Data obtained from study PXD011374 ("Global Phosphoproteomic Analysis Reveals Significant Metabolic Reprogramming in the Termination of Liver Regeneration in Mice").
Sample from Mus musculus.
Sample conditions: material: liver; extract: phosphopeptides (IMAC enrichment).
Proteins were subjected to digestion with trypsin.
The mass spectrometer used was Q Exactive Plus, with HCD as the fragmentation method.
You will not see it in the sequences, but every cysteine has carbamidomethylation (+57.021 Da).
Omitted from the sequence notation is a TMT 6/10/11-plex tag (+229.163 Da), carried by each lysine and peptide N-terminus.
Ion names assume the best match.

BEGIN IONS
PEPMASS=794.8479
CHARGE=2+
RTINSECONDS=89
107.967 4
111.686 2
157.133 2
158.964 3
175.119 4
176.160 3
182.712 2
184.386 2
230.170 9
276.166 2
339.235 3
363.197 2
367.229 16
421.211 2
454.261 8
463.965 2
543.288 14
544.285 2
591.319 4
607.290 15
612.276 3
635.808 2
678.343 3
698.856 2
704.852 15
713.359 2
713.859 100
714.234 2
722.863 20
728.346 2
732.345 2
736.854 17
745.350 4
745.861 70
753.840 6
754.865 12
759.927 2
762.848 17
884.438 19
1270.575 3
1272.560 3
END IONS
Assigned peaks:
175.119 → y1
276.166 → y2
363.197 → y3
607.290 → y5
367.229 → b1
454.261 → b2
591.319 → b3
678.343 → b4
543.288 → y5-CH4SO
884.438 → b6-H3PO4
339.235 → a1
745.861 → prec-H3PO4²⁺
762.848 → prec-CH4SO²⁺
230.170 → tag ion
Sequence: HSHSHS(ph)PM(ox)STR - 0.98
Molecular formula: C58[13C]4H99N21[15N]O23PS | Monoisotopic mass: 1587.6816 Da | Share of listed intensity explained: 46% | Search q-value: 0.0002 | Order not shown by the fragments: H5-S6, P7-M8